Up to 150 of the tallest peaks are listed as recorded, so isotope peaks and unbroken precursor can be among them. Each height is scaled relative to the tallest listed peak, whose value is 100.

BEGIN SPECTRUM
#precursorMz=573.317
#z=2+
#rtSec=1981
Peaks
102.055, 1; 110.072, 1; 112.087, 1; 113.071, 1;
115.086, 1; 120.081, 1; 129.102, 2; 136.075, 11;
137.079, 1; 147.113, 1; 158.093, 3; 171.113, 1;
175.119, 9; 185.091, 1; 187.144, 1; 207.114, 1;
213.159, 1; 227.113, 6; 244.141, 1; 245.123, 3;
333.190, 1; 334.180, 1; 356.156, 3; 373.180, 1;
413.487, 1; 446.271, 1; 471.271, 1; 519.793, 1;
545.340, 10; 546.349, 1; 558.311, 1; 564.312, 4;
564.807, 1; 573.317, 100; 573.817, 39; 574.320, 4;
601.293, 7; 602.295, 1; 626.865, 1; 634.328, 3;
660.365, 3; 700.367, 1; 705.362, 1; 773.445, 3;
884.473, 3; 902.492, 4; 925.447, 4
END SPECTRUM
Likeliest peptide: SREIDVLASR, probability 99%
Bond coverage: 8 of 9 | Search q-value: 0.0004 | Neutral mass: 1144.619 Da
Assignments: prec++ 573.317, prec++ 13C 573.817, y5 545.340, y1 175.119, b5 601.293, b2-NH3 227.113, y8 902.492, prec-H2O++ 564.312, prec++ 13C2 574.320, y6 660.365, b3-NH3 356.156, y7 773.445, y2-NH3 245.123, y1-NH3 158.093, b8 884.473, b6 700.367, imm E 102.055, imm R-NH3 112.087, y4 446.271, b5 13C 602.295, y3 333.190, b2 244.141, b3 373.180, internal VL 213.159

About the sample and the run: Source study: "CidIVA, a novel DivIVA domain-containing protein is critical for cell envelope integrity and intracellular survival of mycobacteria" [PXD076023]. Experimental condition: organism: Mycobacterium smegmatis; material: cell lysate immunoprecipitate; treatment: anti-FLAG pull-down; time: 12 h growth. The peptides come from proteins digested with trypsin. Note that the data were acquired on orbitrap with HCD fragmentation.